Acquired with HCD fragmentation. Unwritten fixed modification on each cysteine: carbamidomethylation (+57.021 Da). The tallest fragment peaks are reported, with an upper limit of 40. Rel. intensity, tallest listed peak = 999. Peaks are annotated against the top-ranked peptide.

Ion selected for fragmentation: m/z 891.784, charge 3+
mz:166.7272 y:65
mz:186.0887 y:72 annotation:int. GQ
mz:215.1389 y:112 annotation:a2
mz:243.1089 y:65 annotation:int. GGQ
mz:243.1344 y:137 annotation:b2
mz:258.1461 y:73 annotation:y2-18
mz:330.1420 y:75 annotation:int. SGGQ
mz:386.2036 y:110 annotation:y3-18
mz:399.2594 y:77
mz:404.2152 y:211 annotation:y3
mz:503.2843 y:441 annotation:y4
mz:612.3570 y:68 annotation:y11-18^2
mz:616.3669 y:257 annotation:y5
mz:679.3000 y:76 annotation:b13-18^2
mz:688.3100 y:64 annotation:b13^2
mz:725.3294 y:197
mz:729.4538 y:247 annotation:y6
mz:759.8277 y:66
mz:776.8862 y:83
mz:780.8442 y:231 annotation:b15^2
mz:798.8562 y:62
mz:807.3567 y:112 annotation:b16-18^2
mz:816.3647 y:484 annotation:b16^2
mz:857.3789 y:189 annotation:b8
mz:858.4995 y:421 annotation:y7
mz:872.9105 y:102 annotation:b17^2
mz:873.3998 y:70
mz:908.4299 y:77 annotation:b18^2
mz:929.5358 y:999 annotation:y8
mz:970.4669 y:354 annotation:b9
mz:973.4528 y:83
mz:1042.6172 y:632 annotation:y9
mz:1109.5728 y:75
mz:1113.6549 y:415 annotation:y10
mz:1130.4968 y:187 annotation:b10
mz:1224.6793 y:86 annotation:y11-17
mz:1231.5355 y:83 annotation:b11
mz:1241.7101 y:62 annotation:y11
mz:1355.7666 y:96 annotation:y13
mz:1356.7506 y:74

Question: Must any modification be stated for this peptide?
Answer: No, there is none to report.

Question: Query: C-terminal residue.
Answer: That is lysine (K).

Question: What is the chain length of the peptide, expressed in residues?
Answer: 25 residues.

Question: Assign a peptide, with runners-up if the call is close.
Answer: LEDAGHYALCTSGGQALAELIVQEK
Assignment confidence: confident, 99%
Competing matches: none found